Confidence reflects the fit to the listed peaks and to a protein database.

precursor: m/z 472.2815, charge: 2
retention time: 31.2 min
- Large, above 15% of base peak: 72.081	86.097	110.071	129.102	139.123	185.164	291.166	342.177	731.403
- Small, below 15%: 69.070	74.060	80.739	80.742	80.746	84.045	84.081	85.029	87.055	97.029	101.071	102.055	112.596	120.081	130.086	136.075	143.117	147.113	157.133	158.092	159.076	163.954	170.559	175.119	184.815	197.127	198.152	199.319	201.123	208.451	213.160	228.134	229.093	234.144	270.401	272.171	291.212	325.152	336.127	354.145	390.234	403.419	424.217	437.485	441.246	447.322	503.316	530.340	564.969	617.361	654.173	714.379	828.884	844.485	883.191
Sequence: VINNLVGSK 0.99
Chemical formula: C41H74N12O13 | Theoretical neutral mass: 942.5498 Da | Error: -1.5 ppm | Share of listed intensity explained: 71% | Backbone bonds with an ion: 8 of 8 | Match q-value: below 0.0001 | Order not shown by the fragments: none
Annotation:
ion	m/z
y1	147.11
y2	234.14
y3	291.17
y4	390.23
y5	503.32
y6	617.36
y7	731.40
y8	844.49
b2	213.16
b4	441.25
y1-H2O	129.10
y1-NH3	130.09
y7-NH3	714.38
b4-NH3	424.22
a2	185.16
internal IN	228.13
internal NN	229.09
internal INN	342.18
imm V	72.08
imm K-NH3	84.08
imm L/I	86.10
imm N	87.06

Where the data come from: Sample species: Schistosoma mansoni. Digestion protease: trypsin. These spectra were measured on Q Exactive HF.